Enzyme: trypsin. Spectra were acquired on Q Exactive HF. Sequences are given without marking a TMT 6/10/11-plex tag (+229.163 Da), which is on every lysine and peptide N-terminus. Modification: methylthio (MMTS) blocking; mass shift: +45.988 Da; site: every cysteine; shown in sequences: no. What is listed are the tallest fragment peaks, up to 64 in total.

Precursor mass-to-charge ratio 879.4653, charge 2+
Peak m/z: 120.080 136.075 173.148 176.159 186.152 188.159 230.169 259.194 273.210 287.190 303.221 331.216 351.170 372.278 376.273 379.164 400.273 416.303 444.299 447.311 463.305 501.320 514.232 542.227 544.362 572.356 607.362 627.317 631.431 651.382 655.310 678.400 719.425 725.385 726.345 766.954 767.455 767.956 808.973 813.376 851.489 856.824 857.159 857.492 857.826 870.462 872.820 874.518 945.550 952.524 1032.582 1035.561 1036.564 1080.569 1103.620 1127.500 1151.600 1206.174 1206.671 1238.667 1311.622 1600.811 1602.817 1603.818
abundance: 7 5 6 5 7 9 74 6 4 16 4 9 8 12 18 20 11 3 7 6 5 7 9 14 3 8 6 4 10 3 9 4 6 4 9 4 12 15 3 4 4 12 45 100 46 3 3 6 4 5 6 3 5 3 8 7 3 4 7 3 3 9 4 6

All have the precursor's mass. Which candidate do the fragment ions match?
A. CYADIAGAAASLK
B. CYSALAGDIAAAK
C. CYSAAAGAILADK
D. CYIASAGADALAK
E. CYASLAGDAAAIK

Answer D: CYIASAGADALAK. Matches (b and y ions) = 3 for A, 8 for B, 3 for C, 14 for D and 8 for E.

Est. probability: 99%
Interpreted peaks: imm(Y) 136.08, intact tag 230.17, a1 351.17, y1 376.27, b1 379.16, y2 447.31, a2 514.23, b2 542.23, a3 627.32, y4 631.43, b3 655.31, b4 726.35, b5 813.38, y7-NH3 857.49, p-H2O++ 870.46, y7 874.52, y8 945.55, y9 1032.58, y10 1103.62, b9 1127.50, b11 1311.62